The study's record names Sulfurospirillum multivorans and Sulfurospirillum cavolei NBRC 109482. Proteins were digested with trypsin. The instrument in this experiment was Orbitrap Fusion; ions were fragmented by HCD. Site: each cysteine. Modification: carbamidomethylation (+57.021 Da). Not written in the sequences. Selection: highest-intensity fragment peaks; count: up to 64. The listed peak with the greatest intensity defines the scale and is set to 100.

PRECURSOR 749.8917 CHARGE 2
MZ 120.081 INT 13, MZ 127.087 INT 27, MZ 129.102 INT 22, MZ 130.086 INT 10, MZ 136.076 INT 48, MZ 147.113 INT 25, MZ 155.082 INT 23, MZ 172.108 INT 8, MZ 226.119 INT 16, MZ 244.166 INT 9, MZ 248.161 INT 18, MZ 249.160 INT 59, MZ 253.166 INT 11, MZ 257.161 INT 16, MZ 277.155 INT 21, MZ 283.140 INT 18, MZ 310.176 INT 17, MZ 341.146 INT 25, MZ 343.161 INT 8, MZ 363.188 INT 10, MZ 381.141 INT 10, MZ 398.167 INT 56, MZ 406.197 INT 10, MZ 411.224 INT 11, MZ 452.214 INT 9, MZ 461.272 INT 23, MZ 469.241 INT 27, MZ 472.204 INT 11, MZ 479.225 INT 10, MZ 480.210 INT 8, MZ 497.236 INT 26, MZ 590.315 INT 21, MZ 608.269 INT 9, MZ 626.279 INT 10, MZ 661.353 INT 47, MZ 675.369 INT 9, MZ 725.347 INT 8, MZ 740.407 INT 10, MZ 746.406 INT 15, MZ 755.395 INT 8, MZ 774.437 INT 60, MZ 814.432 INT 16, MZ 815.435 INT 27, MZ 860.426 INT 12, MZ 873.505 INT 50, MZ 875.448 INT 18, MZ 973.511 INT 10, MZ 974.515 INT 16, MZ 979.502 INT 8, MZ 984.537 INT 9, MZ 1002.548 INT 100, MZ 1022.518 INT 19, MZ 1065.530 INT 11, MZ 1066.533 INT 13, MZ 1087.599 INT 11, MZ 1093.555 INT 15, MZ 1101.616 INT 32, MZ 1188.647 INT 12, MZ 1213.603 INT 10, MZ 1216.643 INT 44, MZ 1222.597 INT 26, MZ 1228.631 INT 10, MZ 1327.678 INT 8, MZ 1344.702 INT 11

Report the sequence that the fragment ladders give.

In neutral form, the 2+ precursor at m/z 749.8917 has a mass of 1497.769 Da.

Here is the y series, read from the C-terminus and starting from water plus a proton (19.018):
y1 147.113: +128.095 = K
y2 248.161: +101.048 = T
y4 461.272: +213.111 = tentatively G + R, or N + V, order unknown
y5 590.315: +129.043 = E
y6 661.353: +71.038 = A
y7 774.437: +113.084 = L/I
y8 873.505: +99.068 = V
y9 1002.548: +129.043 = E
y10 1101.616: +99.068 = V
y11 1216.643: +115.027 = D
y12 1344.702: +128.059 = Q
Intact peptide (MH+) less the final y ion: 154.07 = tentatively G + P, order unknown

Take a proton (1.007) as the start and read the b series from the N-terminus:
b2 155.082: +154.075 = tentatively G + P, order unknown
b3 283.140: +128.058 = Q
b4 398.167: +115.027 = D
b5 497.236: +99.069 = V
b6 626.279: +129.043 = E
b7 725.347: +99.068 = V

Putting the steps together: {154.075}QDVEVLAE{213.111}TK. This is not a full sequence. L is written for L/I.

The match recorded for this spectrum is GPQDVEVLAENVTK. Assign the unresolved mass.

The gap of 154.075 is GP, calculated 154.074.
The gap of 213.111 is NV, calculated 213.111.
Its calculated mass is 1497.767 Da, and the precursor gives 1497.769.

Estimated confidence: confident
Interpreted peaks: y1+ 147.113, y2+ 248.161, y4+ 461.272, y5+ 590.315, y6+ 661.353, y7+ 774.437, y8+ 873.505, y9+ 1002.548, y10+ 1101.616, y11+ 1216.643, y12+ 1344.702, b2+ 155.082, b3+ 283.140, b4+ 398.167, b5+ 497.236, b6+ 626.279, b7+ 725.347, y1-H2O+ 129.102, y1-NH3+ 130.086, y9-H2O+ 984.537, y12-NH3+ 1327.678, b4-NH3+ 381.141, b5-H2O+ 479.225, b5-NH3+ 480.210, b6-H2O+ 608.269, a2+ 127.087, a5+ 469.241, int(PQ) 226.119, int(PQD) 341.146, int(QDV) 343.161, int(QDVE) 472.204